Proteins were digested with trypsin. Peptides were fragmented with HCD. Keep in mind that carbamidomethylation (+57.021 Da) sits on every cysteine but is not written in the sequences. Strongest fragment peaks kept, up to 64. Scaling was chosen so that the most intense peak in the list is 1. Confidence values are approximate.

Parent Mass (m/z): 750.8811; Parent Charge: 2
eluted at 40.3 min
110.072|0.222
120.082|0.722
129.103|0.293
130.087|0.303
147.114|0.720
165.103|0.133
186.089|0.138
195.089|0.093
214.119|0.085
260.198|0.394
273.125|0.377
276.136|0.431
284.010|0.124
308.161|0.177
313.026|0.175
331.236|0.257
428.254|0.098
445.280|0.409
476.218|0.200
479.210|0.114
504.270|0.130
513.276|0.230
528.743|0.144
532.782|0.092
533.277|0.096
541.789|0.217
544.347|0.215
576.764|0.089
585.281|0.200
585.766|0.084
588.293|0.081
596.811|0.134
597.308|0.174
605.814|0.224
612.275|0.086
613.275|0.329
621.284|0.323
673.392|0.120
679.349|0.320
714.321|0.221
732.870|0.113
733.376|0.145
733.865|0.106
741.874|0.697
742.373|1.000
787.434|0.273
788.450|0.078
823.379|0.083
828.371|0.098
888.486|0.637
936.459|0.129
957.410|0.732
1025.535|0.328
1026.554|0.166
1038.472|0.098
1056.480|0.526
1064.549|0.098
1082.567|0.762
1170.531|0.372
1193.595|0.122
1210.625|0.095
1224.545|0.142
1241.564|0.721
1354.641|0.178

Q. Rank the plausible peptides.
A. {"(ac)-TFQGHTNEVNAIK": "99%"}

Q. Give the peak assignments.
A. imm. H 110.072, imm. F 120.082, y1-H2O 129.103, y1-NH3 130.087, y1 147.114, internal QG 186.089, internal GH 195.089, internal VN 214.119, y2 260.198, b2-H2O 273.125, internal FQ 276.136, y3 331.236, y4-NH3 428.254, y4 445.280, b4 476.218, b8(2+) 479.210, y9-H2O(2+) 504.270, y9(2+) 513.276, b9(2+) 528.743, y10-H2O(2+) 532.782, y10-NH3(2+) 533.277, y10(2+) 541.789, y5 544.347, b10-H2O(2+) 576.764, a5 585.281, b10(2+) 585.766, y11-H2O(2+) 596.811, y11-NH3(2+) 597.308, y11(2+) 605.814, b11-H2O(2+) 612.275, b5 613.275, b11(2+) 621.284, y6 673.392, y12(2+) 679.349, b6 714.321, prec-H2O(2+) 741.874, prec-NH3(2+) 742.373, y7 787.434, b7 828.371, y8 888.486, b8 957.410, y9 1025.535, b9-H2O 1038.472, b9 1056.480, y10-H2O 1064.549, y10 1082.567, b10 1170.531, y11-NH3 1193.595, y11 1210.625, b11-NH3 1224.545, b11 1241.564, b12 1354.641

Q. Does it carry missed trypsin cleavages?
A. None were missed.

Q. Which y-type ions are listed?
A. y1, y2, y3, y4, y5, y6, y7, y8, y9, y10, y11 and y12.

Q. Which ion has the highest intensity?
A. m/z 742.373 represents prec-NH3(2+), namely the whole peptide after loss of ammonia.

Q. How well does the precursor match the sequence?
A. The expected m/z is 750.8757, making the error +7.2 ppm.